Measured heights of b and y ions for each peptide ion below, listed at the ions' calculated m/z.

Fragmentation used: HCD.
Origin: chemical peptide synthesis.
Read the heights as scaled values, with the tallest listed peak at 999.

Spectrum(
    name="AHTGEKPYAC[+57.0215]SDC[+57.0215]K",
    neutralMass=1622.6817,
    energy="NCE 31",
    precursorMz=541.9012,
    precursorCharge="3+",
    peakList=[(708.300,999,"y12(2+)"),(209.103,984,"b2"),(307.143,710,"y2"),(1000.386,453,"y8"),(740.270,264,"y6"),(657.776,219,"y11(2+)"),(669.233,187,"y5"),(500.697,173,"y8(2+)"),(147.113,144,"y1"),(310.151,139,"b3"),(564.744,133,"y9(2+)"),(659.280,107,"b12(2+)"),(903.333,94,"y7"),(624.310,68,"b6"),(558.251,68,"b10(2+)"),(367.172,62,"b4"),(496.215,62,"b5")]
)

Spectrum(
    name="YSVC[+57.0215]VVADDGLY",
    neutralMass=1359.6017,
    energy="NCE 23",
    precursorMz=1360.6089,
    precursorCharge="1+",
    peakList=[(1179.535,999,"b11"),(708.339,528,"b6"),(1009.430,502,"b9"),(1066.451,500,"b10"),(894.403,391,"b8"),(752.346,361,"y7"),(779.376,324,"b7"),(609.270,264,"b5"),(1011.445,175,"y9"),(653.278,139,"y6"),(851.415,97,"y8"),(510.202,80,"b4"),(1110.514,72,"y10")]
)

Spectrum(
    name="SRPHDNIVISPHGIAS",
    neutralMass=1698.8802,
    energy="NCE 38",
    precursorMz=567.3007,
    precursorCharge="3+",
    peakList=[(354.165,999,"b6(2+)"),(297.143,363,"b5(2+)"),(410.707,277,"b7(2+)"),(707.322,250,"b6"),(593.279,140,"b5"),(581.304,123,"y6"),(460.241,106,"b8(2+)"),(484.251,103,"y5"),(239.630,97,"b4(2+)"),(478.252,96,"b4"),(244.140,87,"b2"),(820.406,86,"b7"),(668.336,56,"y7"),(560.299,53,"b10(2+)"),(106.050,46,"y1"),(919.474,41,"b8"),(516.783,41,"b9(2+)"),(781.420,41,"y8"),(177.087,34,"y2"),(880.489,33,"y9"),(608.825,14,"b11(2+)"),(1119.591,13,"b10"),(1032.558,9,"b9"),(705.865,8,"b13(2+)"),(680.354,8,"y13(2+)")]
)

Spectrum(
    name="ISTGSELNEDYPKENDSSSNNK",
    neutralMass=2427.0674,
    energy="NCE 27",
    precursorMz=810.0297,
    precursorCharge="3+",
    peakList=[(1114.483,999,"y20(2+)"),(1157.999,967,"y21(2+)"),(201.123,936,"b2"),(1063.959,909,"y19(2+)"),(870.869,796,"y15(2+)"),(610.281,630,"y11(2+)"),(927.411,626,"y16(2+)"),(1035.448,490,"y18(2+)"),(691.813,381,"y12(2+)"),(991.932,377,"y17(2+)"),(1219.555,345,"y11"),(636.295,337,"y6"),(813.848,250,"y14(2+)"),(749.326,246,"y13(2+)"),(865.365,171,"y8"),(1382.618,155,"y12"),(261.156,125,"y2"),(994.407,116,"y9"),(751.322,106,"y7"),(575.267,104,"b6"),(549.263,102,"y5"),(561.755,71,"y10(2+)"),(147.113,65,"y1"),(375.199,62,"y3"),(1122.502,56,"y10"),(1027.445,52,"b19(2+)"),(983.929,51,"b18(2+)"),(1497.645,49,"y13"),(359.193,48,"b4"),(1046.464,42,"b10"),(1141.488,40,"b21(2+)"),(131.081,36,"y2(2+)"),(1626.688,26,"y14"),(446.225,26,"b5"),(1740.731,25,"y15"),(302.171,22,"b3"),(931.437,16,"b9"),(802.394,15,"b8"),(1209.527,14,"b11")]
)

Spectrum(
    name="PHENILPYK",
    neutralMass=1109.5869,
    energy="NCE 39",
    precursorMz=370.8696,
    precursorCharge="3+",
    peakList=[(235.119,999,"b2"),(478.204,509,"b4"),(310.176,507,"y2"),(147.113,429,"y1"),(407.229,349,"y3"),(364.162,224,"b3"),(591.289,114,"b5"),(520.313,42,"y4"),(204.118,36,"y3(2+)"),(239.606,31,"b4(2+)")]
)

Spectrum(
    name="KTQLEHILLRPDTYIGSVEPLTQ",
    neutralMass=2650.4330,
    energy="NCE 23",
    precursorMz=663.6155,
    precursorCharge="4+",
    peakList=[(1097.597,999,"b19(2+)"),(248.124,872,"y2"),(147.076,619,"y1"),(458.261,533,"y4"),(983.541,369,"b17(2+)"),(732.067,363,"b19(3+)"),(854.973,346,"b14(2+)"),(1033.076,322,"b18(2+)"),(911.515,244,"b15(2+)"),(656.030,178,"b17(3+)"),(940.025,177,"b16(2+)"),(764.418,149,"b20(3+)"),(627.019,138,"b16(3+)"),(835.795,125,"b22(3+)"),(608.012,75,"b15(3+)"),(773.441,63,"b13(2+)"),(570.318,56,"b14(3+)"),(765.418,51,"y20(3+)"),(587.304,35,"y5"),(425.743,35,"b7(2+)"),(802.113,33,"b21(3+)"),(722.917,32,"b12(2+)"),(482.281,32,"b12(3+)"),(482.285,32,"b8(2+)"),(1202.665,31,"b21(2+)"),(689.053,28,"b18(3+)"),(830.425,27,"y8"),(369.201,26,"b6(2+)"),(616.877,26,"b10(2+)"),(850.478,19,"b7"),(538.827,14,"b9(2+)"),(1076.646,13,"b9"),(361.208,12,"y3"),(963.562,9,"b8"),(600.335,9,"b5"),(1146.123,7,"b20(2+)")]
)

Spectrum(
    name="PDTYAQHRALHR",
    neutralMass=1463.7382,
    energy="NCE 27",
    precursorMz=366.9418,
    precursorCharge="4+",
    peakList=[(494.781,999,"y8(2+)"),(576.313,887,"y9(2+)"),(395.233,599,"y6(2+)"),(459.262,450,"y7(2+)"),(175.119,281,"y1"),(314.135,182,"b3"),(213.087,137,"b2"),(384.544,131,"y9(3+)"),(326.704,123,"y5(2+)"),(456.569,110,"y11(3+)"),(496.299,90,"y4"),(477.198,88,"b4"),(418.227,83,"y10(3+)"),(312.178,73,"y2"),(263.825,54,"y6(3+)"),(626.837,44,"y10(2+)"),(548.235,36,"b5"),(323.823,35,"b8(3+)"),(425.262,31,"y3"),(330.190,29,"y8(3+)"),(485.230,22,"b8(2+)"),(520.749,20,"b9(2+)"),(430.883,20,"b11(3+)"),(156.593,12,"y2(2+)"),(347.502,10,"b9(3+)"),(652.400,5,"y5"),(676.294,5,"b6"),(306.511,4,"y7(3+)"),(248.653,4,"y4(2+)")]
)

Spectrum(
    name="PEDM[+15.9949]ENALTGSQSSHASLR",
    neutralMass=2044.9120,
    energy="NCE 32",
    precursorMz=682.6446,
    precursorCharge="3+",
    peakList=[(757.395,999,"y7"),(1029.507,985,"y10"),(1130.555,984,"y11"),(227.103,760,"b2"),(565.781,736,"y11(2+)"),(803.288,714,"b7"),(670.363,706,"y6"),(175.119,530,"y1"),(446.272,523,"y4"),(515.257,510,"y10(2+)"),(836.349,499,"b16(2+)"),(583.331,480,"y5"),(972.486,479,"y9"),(885.454,478,"y8"),(342.130,435,"b3"),(622.323,366,"y12(2+)"),(732.250,365,"b6"),(375.235,340,"y3"),(916.372,305,"b8"),(486.746,243,"y9(2+)"),(910.416,212,"y17(2+)"),(714.863,193,"y14(2+)"),(779.384,193,"y15(2+)"),(657.842,180,"y13(2+)"),(292.169,171,"y5(2+)"),(489.165,159,"b4"),(1243.639,153,"y12"),(288.203,120,"y2"),(379.201,120,"y7(2+)"),(335.685,110,"y6(2+)"),(443.230,109,"y8(2+)")]
)

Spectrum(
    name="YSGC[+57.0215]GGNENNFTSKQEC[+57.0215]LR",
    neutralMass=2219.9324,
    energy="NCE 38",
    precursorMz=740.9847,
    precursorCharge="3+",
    peakList=[(705.335,999,"y5"),(1021.510,985,"y8"),(920.462,910,"y7"),(577.276,630,"y4"),(175.119,540,"y1"),(448.234,493,"y3"),(833.430,438,"y6"),(251.103,423,"b2"),(1168.578,392,"y9"),(877.400,343,"y15(2+)"),(1282.621,276,"y10"),(1396.664,217,"y11"),(820.378,160,"y13(2+)"),(288.203,158,"y2"),(698.836,157,"y11(2+)"),(763.357,142,"y12(2+)"),(848.889,130,"y14(2+)"),(641.814,124,"y10(2+)"),(511.258,118,"y8(2+)"),(584.793,95,"y9(2+)"),(985.926,95,"y17(2+)"),(1029.442,84,"y18(2+)"),(417.219,49,"y6(2+)"),(308.124,36,"b3"),(1525.706,36,"y12"),(460.735,33,"y7(2+)")]
)